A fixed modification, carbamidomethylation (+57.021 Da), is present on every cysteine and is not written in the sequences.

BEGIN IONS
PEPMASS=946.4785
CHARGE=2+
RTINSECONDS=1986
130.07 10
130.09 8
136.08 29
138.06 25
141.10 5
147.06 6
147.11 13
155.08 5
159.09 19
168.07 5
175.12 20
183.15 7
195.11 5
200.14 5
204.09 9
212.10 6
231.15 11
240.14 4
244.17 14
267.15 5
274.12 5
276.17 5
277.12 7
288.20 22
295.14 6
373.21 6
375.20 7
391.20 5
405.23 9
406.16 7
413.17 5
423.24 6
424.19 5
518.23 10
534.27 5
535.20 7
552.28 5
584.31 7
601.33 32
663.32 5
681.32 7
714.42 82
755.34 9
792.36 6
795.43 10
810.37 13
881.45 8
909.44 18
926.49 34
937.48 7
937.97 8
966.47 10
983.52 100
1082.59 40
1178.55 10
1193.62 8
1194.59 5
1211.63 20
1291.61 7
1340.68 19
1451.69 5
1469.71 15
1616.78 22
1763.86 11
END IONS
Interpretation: KFFEEQ[Deamidated]VGPDLPSEIR
Confidence in the match: 99%
Precursor error: +3.2 ppm
Intensity explained: 70%
Bonds covered: 12 of 15
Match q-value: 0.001
Protein's organism: Trichuris suis
Observed mass: 1890.942 Da
Order not fixed by the main ion series: P9-D10, P12-E14
Annotation:
m/z 155.08: GP internal
m/z 175.12: y1
m/z 267.15: FF-CO internal
m/z 276.17: b2
m/z 277.12: FE internal
m/z 288.20: y2
m/z 295.14: FF internal
m/z 405.23: b3-H2O
m/z 406.16: FEE internal
m/z 423.24: b3
m/z 424.19: FFE internal
m/z 534.27: b4-H2O
m/z 552.28: b4
m/z 584.31: y5-NH3
m/z 601.33: y5
m/z 663.32: b5-H2O
m/z 681.32: b5
m/z 714.42: y6
m/z 792.36: b6-H2O
m/z 810.37: b6
m/z 881.45: a7
m/z 909.44: b7
m/z 926.49: y8
m/z 937.48: parent-H2O++
m/z 937.97: parent-NH3++
m/z 983.52: y9
m/z 1082.59: y10
m/z 1178.55: b10
m/z 1193.62: y11-H2O
m/z 1194.59: y11-NH3
m/z 1211.63: y11
m/z 1291.61: b11
m/z 1340.68: y12
m/z 1451.69: y13-H2O
m/z 1469.71: y13
m/z 1616.78: y14
m/z 1763.86: y15

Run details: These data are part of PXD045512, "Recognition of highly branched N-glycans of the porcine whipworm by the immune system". Sampled organism(s): Trichuris suis. The digesting enzyme was trypsin. Instrument: Q Exactive.